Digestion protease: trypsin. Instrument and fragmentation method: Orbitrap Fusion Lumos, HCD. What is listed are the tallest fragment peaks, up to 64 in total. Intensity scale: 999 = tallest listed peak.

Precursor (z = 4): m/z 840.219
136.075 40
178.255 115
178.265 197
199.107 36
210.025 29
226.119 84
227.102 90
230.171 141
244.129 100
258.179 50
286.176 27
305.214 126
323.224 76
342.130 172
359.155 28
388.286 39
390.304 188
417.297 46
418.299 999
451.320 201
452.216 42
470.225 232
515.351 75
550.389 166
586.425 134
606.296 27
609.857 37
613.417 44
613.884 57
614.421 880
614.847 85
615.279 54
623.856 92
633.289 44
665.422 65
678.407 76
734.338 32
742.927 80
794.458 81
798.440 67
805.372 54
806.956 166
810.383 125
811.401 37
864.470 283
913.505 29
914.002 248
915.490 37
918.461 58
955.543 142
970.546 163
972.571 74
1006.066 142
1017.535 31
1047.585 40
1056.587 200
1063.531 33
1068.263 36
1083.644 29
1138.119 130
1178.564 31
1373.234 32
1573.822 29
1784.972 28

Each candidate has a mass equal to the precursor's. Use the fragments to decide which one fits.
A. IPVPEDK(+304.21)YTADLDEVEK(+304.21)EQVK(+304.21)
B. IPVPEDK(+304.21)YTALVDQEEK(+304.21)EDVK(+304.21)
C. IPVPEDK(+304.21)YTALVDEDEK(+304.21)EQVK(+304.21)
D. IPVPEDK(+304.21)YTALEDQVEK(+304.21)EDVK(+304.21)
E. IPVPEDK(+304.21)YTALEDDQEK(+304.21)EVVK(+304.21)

B.

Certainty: 0.99
Peak assignments:
- imm(Y), 136.075
- internal TAL, 286.176
- cleaved tag, 305.214
- internal PED, 342.130
- y1, 451.320
- y2, 550.389
- y5^2, 613.884
- b8-H2O^2, 614.847
- b8^2, 623.856
- y3, 665.422
- y6^2, 678.407
- y7^2, 742.927
- y4, 794.458
- y8-NH3^2, 798.440
- y8^2, 806.956
- y9^2, 864.470
- y10^2, 914.002
- y11^2, 970.546
- y12^2, 1006.066
- y13-H2O^2, 1047.585
- y13^2, 1056.587
- b7, 1083.644
- y14^2, 1138.119